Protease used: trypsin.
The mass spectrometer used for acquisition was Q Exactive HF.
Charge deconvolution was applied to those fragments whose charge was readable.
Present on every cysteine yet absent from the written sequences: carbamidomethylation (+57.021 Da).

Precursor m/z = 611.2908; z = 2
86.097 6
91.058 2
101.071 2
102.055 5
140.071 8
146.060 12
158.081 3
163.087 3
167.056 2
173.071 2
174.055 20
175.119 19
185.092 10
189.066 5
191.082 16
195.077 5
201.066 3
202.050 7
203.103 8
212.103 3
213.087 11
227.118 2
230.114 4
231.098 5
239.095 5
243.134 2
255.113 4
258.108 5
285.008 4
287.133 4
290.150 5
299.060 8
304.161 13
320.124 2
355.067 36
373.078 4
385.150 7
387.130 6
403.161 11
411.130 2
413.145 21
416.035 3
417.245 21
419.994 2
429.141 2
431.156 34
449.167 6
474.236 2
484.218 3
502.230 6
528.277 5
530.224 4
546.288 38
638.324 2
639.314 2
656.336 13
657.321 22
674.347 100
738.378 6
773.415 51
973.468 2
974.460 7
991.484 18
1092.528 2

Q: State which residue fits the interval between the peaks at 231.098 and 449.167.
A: That is a gap of 218.069, so it matches tryptophan (W) with dioxidation (residue mass 218.069).

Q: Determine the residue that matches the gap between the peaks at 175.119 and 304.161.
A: A residue mass of 129.043, that of glutamate (E), matches the observed gap of 129.042.

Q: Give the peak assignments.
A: {"y1 +R": 175.119, "y2 +E": 304.161, "y3 +L": 417.245, "y4 +E": 546.288, "y5 +Q": 674.347, "y6 +V": 773.415, "y7 +W[+31.9898]": 991.484, "y8 +T": 1092.528, "b2 +ET": 231.098, "b3 +W[+31.9898]": 449.167, "y2-NH3": 287.133, "y4-H2O": 528.277, "y5-H2O": 656.336, "y5-NH3": 657.321, "y7-H2O": 973.468, "y7-NH3": 974.460, "b2-H2O": 213.087, "b3-H2O": 431.156, "b4-H2O": 530.224, "a1": 102.055, "a2": 203.103, "int. QE-CO": 230.114, "int. EL": 243.134, "int. QE": 258.108, "int. TW[+31.9898]": 320.124, "imm. L/I": 86.097, "imm. Q": 101.071}

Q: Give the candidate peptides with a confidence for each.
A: {"ETW[+31.9898]VQELER": 0.90}

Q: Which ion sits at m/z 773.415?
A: For m/z 773.415, the assignment is y6: the last 6 residues (VQELER), charge 1+.

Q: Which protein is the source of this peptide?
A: Uncharacterized protein (NCAV_0488, A0A2K5APV6), residues 61 to 69.

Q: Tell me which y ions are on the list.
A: y1, y2, y3, y4, y5, y6, y7 and y8.

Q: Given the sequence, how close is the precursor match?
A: With a calculated m/z of 611.2909, the error comes to -0.2 ppm.